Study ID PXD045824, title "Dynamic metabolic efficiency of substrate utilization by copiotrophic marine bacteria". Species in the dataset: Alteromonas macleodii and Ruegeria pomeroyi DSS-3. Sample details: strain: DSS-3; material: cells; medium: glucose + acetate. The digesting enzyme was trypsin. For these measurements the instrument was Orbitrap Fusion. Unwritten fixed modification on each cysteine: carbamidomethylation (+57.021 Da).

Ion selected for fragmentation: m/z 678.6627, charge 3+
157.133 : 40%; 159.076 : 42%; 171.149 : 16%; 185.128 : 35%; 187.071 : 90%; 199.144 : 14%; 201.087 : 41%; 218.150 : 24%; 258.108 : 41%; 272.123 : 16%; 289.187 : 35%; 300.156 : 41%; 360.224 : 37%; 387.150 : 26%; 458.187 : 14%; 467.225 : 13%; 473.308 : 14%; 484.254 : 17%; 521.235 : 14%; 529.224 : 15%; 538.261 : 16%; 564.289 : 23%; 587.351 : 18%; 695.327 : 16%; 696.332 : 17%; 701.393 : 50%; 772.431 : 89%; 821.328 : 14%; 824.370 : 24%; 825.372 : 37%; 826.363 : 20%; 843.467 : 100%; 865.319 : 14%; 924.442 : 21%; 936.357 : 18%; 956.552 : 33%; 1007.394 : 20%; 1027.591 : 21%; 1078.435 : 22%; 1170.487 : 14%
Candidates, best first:
1) GEAEYDAEAAALAANNLAAAK 0.99
Molecular formula: C86H136N24O33
Calculated monoisotopic mass: 2032.9702 Da
Precursor error: -1.9 ppm
Backbone bonds with an ion: 15 of 20
Protein match: Cytochrome c-554 (cycF, Q5LRM6)
Protein positions: 58-78
Protein's organism: Ruegeria pomeroyi
Precursor neutral mass: 2032.966 Da
Residues the ladder does not order: G1-E2, Y5-E8, A20-K21
Fragment assignments:
218.150,y2
289.187,y3
360.224,y4
473.308,y5
587.351,y6
701.393,y7
772.431,y8
843.467,y9
956.552,y10
1027.591,y11
187.071,b2
258.108,b3
387.150,b4
865.319,b8
936.357,b9
1007.394,b10
1078.435,b11
159.076,a2
201.087,EA internal
272.123,AEA internal
Further peaks fit a co-eluting peptide: ALDMVEMGAFGGR (2+), giving b2 185.128, b3 300.156, y6 564.289, y7 695.327, y8 824.370